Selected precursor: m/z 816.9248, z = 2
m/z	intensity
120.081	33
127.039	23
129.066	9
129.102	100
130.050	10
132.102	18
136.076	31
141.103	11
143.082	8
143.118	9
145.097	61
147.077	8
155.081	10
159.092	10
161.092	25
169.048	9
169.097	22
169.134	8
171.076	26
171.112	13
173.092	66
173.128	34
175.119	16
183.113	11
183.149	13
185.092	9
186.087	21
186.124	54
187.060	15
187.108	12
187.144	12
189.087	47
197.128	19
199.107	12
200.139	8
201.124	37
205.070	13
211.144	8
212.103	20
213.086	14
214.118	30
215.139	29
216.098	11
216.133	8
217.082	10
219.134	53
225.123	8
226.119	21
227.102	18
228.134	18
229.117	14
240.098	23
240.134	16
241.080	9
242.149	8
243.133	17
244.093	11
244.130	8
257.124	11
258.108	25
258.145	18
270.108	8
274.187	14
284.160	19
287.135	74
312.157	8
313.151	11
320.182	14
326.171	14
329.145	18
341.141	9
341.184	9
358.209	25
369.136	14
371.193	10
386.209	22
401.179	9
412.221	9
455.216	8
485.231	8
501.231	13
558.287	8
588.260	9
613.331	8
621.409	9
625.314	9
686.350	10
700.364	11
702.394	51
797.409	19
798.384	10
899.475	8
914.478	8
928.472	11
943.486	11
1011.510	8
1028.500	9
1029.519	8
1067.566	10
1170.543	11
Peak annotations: 132.10 is y1+ +L, 219.13 is y2+ +S, 320.18 is y3+ +T, 173.09 is b2+ +TA, 287.14 is b3+ +N, 501.23 is b5+ +VD, 588.26 is b6+ +S, 943.49 is b9+ +KVQ, 201.12 is y2-H2O+, 155.08 is b2-H2O+, 270.11 is b3-NH3+, 797.41 is b8-H2O+, 145.10 is a2+, 329.15 is internal-NVD, 371.19 is internal-QEL
ID: TANVDSKVQQELTSL
Confidence: high, 99%
Next best: none close
PTMs: none; Formula: C68H117N19O27; Calculated mass: 1631.8366 Da; Precursor mass error: -1.0 ppm; Bond coverage: 8 of 14; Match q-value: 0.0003; Protein match: 60S ribosomal protein (AA0117_g7204, A0A177DWA3); Termini: one end was not made by the enzyme; Order not fixed by the main ion series: T1-A2, V4-D5, K7-Q9, Q10-L12

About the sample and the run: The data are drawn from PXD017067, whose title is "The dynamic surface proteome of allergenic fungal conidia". Sample details: organism: Alternaria alternata; material: resting conidia. Protein digestion was performed with trypsin. Which instrument? Q Exactive.